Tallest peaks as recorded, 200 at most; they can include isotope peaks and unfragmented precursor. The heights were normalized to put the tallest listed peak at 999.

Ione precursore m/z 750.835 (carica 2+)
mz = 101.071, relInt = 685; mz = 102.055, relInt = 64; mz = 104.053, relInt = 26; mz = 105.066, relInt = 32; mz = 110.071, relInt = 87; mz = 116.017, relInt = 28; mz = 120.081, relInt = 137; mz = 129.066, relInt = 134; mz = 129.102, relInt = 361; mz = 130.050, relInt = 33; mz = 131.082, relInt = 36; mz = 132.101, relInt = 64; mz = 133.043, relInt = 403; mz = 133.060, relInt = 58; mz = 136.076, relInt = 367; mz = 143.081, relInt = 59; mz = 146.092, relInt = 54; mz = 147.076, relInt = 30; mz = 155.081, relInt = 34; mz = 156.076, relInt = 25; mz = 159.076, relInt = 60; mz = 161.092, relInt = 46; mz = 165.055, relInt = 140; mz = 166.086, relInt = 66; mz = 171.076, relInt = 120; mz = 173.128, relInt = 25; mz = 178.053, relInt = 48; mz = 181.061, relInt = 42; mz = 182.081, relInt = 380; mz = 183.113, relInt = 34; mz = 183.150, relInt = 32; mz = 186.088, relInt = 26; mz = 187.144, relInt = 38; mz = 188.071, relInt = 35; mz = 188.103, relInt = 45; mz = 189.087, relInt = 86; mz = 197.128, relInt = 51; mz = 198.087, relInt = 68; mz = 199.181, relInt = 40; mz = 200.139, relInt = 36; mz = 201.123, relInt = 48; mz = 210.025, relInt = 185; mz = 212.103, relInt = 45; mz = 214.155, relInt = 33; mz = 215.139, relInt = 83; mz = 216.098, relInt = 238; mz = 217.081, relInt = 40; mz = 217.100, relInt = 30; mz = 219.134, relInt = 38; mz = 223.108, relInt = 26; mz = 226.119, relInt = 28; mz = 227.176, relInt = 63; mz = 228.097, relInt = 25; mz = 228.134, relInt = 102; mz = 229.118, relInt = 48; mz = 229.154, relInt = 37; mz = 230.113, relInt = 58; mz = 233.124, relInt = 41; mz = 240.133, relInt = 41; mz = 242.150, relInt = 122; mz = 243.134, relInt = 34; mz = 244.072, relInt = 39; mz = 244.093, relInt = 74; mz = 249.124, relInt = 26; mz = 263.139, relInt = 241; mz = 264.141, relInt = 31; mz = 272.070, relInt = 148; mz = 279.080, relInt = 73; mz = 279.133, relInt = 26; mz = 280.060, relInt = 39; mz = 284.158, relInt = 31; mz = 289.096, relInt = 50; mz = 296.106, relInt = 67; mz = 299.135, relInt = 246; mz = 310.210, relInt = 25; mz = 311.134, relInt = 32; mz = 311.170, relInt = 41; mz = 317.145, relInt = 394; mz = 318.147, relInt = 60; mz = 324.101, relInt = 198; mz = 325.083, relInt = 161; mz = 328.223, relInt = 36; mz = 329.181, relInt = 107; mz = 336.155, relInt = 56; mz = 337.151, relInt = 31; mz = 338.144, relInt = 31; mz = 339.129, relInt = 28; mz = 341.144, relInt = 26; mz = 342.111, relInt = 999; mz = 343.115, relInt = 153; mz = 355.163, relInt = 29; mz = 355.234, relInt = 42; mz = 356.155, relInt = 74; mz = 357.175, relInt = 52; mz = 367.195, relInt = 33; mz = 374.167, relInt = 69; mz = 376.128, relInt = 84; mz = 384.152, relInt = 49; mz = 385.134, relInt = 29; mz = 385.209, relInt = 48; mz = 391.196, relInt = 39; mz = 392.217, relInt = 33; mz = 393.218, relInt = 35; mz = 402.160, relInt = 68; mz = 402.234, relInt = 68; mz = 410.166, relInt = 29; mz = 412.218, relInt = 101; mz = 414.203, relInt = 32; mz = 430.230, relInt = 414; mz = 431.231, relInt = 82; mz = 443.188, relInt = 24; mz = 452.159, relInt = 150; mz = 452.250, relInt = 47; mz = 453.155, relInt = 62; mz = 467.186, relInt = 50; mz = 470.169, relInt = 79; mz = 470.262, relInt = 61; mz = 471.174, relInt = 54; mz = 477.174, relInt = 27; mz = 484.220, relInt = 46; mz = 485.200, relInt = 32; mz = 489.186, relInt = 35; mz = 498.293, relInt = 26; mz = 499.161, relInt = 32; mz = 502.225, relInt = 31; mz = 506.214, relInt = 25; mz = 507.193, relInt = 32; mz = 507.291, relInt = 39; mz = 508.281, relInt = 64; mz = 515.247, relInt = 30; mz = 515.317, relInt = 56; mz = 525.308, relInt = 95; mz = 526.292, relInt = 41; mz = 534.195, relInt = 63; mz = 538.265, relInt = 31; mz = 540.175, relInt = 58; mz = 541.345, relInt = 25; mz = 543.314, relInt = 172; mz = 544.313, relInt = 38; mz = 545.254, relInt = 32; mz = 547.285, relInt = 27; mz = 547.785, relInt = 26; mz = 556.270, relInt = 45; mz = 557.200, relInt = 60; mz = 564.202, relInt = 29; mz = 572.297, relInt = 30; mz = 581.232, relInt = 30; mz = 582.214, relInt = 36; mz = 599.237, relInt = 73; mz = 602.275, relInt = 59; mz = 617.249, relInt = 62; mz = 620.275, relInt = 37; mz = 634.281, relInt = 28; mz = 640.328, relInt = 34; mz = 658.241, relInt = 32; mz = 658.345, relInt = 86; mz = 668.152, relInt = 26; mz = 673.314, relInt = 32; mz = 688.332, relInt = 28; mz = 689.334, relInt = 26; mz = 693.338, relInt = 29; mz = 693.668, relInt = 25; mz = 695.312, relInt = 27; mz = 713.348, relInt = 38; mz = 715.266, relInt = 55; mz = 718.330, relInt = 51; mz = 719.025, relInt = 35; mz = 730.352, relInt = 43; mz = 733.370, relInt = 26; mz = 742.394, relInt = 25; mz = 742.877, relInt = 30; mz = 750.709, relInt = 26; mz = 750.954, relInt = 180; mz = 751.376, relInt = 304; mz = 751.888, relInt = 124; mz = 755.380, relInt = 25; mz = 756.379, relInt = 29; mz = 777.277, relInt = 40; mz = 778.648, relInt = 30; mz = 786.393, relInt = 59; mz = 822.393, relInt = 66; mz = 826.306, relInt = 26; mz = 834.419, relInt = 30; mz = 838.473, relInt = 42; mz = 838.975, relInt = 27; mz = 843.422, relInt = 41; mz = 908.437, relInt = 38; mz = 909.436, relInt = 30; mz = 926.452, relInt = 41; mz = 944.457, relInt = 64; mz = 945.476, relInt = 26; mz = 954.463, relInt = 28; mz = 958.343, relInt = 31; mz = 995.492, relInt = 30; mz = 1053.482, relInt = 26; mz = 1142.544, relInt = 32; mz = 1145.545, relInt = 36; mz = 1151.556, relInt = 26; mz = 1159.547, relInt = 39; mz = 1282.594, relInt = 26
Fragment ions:
- y1 +Y, 182.081
- y2 +C[+57.0215], 342.111
- y3 +Q, 470.169
- y4 +S, 557.200
- y5 +T, 658.241
- y6 +G, 715.266
- y8 +DQ, 958.343
- b2 +TS, 189.087
- b3 +Q, 317.145
- b4 +L, 430.230
- b5 +L, 543.314
- b6 +D, 658.345
- b7 +Q, 786.393
- b8 +G, 843.422
- b9 +T, 944.457
- b11 +SQ, 1159.547
- y2-H2O, 324.101
- y3-H2O, 452.159
- y4-NH3, 540.175
- y7-NH3, 826.306
- b2-H2O, 171.076
- b3-H2O, 299.135
- b4-H2O, 412.218
- b5-H2O, 525.308
- b5-NH3, 526.292
- b6-H2O, 640.328
- b9-H2O, 926.452
- b11-NH3, 1142.544
- a2, 161.092
- a4, 402.234
- a5, 515.317
- internal SQL-H2O, 311.170
- internal SQL, 329.181
- internal QLL, 355.234
- internal LDQ, 357.175
- internal QGTS, 374.167
- internal SQC[+57.0215], 376.128
- internal DQGT, 402.160
- internal QLLD, 470.262
- internal TSQC[+57.0215], 477.174
- immonium Q, 101.071
- immonium C(cam), 133.043
- immonium Y, 136.076
- b3 M+1, 318.147
- y2 M+1, 343.115
- b4 M+1, 431.231
- b5 M+1, 544.313
Hits:
1. TSQLLDQGTSQC[+57.0215]Y [confident, 99%]
Protein's organism: Homo sapiens

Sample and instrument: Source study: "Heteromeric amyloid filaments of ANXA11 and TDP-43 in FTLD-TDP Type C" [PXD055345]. Sample species: Homo sapiens. Sample conditions: material: prefrontal cortex, sarkosyl-insoluble filament extract; clinical group: FTLD-TDP type C; extract: sarkosyl-insoluble, chymotrypsin digest; fraction: 1. Cleaved with chymotrypsin. The instrument was Q Exactive Plus, and the fragmentation method was HCD.